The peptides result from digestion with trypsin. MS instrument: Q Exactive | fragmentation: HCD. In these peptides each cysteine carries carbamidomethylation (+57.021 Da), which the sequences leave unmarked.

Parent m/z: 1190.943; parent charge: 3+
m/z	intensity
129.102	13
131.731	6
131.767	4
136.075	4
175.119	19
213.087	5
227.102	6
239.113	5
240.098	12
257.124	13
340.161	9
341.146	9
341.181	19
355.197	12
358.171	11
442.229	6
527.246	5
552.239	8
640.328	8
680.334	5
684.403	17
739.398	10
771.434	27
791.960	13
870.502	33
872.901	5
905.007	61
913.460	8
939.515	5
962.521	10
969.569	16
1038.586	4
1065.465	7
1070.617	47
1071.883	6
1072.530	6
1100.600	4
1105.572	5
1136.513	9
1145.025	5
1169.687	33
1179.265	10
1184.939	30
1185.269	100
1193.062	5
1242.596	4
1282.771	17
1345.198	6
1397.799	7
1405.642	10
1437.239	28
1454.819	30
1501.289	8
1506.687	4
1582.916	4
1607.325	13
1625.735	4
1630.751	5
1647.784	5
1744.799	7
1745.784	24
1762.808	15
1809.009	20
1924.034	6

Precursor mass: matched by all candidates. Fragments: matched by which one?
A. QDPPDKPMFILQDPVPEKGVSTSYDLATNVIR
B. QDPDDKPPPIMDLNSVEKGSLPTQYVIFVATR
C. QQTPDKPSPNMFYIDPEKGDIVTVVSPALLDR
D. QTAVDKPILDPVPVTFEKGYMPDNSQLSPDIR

C - QQTPDKPSPNMFYIDPEKGDIVTVVSPALLDR. Compare the matched b and y ions: 2 for A, 5 for B, 26 for C and 1 for D.

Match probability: 0.99
Interpreted peaks: immonium Y 136.075; y1 175.119; int. PD 213.087; int. PE 227.102; b2-H2O 239.113; b2-NH3 240.098; b2 257.124; b3-H2O 340.161; b3-NH3 341.146; int. PDK 341.181; int. PEK 355.197; b3 358.171; int. TPDK 442.229; int. PEKGD 527.246; b5-H2O 552.239; int. PEKGDI 640.328; b6-H2O 680.334; y6 684.403; y7 771.434; y15²⁺ 791.960; y8 870.502; b15-H2O²⁺ 872.901; y17²⁺ 905.007; y18²⁺ 962.521; y9 969.569; y10 1070.617; y29³⁺ 1071.883; y20²⁺ 1100.600; y30³⁺ 1105.572; b20-NH3²⁺ 1136.513; b20²⁺ 1145.025; y11 1169.687; parent-H2O³⁺ 1184.939; parent-NH3³⁺ 1185.269; b21-NH3²⁺ 1193.062; b22-NH3²⁺ 1242.596; y12 1282.771; y24²⁺ 1345.198; y13 1397.799; y26²⁺ 1437.239; y14 1454.819; y27²⁺ 1501.289; y15 1582.916; y29²⁺ 1607.325; b14-NH3 1630.751; b14 1647.784; b15-H2O 1744.799; b15-NH3 1745.784; b15 1762.808; y17 1809.009; y18 1924.034